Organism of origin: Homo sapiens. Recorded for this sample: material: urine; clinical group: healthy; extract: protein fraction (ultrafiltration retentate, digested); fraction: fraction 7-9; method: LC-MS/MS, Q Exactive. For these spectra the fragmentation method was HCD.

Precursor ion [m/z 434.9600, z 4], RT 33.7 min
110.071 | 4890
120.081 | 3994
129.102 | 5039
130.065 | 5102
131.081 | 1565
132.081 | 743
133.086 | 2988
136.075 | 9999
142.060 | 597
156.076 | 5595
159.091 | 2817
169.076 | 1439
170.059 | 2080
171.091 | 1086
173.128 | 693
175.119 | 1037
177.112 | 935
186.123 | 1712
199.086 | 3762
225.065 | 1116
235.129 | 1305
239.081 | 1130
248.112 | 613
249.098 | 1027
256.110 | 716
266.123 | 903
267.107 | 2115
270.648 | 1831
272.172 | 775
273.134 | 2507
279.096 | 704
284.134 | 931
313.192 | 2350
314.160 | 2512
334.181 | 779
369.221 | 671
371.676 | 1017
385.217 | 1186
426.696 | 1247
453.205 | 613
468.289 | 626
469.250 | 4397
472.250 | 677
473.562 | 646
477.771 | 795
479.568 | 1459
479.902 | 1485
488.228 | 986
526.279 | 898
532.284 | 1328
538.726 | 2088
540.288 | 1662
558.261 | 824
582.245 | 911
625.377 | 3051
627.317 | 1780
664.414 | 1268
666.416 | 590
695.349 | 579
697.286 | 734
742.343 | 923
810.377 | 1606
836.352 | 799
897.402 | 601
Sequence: NWIRDFYDSAGKQH
Assignment confidence: 99%
Competing matches: none
Chemical formula: C78H109N23O23 | Monoisotopic mass: 1735.8067 Da | Error: +2.4 ppm | Intensity explained: 51% | Cleavages seen: 8 of 13 | From protein: Lysosomal Pro-X carboxypeptidase (PRCP, P42785) | Residues: 483-496 | Species: Homo sapiens | Residues whose order the peaks leave open: N1-W2, I3-F6, G11-K12
Annotated peaks:
Imm-H: 110.071
Imm-F: 120.081
Imm-Y: 136.075
y1: 156.076
Imm-W: 159.091
int. GK: 186.123
y4²⁺: 235.129
y2-H2O: 266.123
y2-NH3: 267.107
y5²⁺: 270.648
a2: 273.134
int. YD: 279.096
y2: 284.134
y6²⁺: 314.160
y7²⁺: 371.676
int. IRD: 385.217
y8²⁺: 453.205
y4: 469.250
y12³⁺: 479.568
y12³⁺ 13C: 479.902
int. IRDF: 532.284
y5: 540.288
y6: 627.317
y7: 742.343